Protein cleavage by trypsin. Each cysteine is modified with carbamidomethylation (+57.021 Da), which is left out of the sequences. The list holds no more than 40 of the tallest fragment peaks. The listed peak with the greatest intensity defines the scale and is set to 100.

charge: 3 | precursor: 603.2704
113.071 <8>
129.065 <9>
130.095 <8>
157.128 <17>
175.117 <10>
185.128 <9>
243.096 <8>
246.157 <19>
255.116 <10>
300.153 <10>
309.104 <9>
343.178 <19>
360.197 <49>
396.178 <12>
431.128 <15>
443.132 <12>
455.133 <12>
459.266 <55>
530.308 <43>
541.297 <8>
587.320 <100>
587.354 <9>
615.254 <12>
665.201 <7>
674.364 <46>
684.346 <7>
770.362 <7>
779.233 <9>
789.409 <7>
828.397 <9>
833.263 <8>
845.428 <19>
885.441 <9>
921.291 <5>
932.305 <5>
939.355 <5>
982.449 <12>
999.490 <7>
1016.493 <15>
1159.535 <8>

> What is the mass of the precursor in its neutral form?
Neutral mass = 3 × (m/z − 1.00728) = 1806.789 Da.

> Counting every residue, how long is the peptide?
The peptide has 18 residues.

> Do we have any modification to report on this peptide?
Yes, it carries oxidation on M5.

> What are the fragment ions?
m/z 175.117: y1
m/z 246.157: y2
m/z 360.197: y3
m/z 459.266: y4
m/z 530.308: y5
m/z 587.320: y6
m/z 674.364: y7
m/z 845.428: y9
m/z 1016.493: y11
m/z 185.128: b2
m/z 343.178: y3-NH3
m/z 828.397: y9-NH3
m/z 615.254: b6-NH3
m/z 129.065: int GA

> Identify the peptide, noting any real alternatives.
AINGM(ox)ECNGGNSGAVNAR
Match probability: 0.99

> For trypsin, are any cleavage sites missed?
No.

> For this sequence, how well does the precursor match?
That is an error of +8.6 ppm, since the calculated m/z is 603.2652.